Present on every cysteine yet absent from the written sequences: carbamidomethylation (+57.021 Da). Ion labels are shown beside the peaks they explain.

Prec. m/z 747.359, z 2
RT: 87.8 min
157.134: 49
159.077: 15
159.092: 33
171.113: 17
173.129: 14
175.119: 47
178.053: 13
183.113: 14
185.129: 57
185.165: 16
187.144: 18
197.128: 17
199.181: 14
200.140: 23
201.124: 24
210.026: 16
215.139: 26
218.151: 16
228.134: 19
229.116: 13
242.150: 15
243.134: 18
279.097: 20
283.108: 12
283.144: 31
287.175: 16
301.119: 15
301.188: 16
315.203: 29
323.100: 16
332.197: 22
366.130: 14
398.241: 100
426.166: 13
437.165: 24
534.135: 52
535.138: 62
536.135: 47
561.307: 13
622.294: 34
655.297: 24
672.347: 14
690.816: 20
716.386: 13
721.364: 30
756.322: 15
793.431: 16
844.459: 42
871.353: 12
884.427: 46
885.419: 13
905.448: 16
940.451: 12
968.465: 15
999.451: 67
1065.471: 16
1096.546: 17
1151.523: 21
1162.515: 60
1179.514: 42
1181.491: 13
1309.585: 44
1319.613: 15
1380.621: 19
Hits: not identified

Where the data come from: Peptides were generated by digestion with trypsin. Note that the instrument was Q Exactive.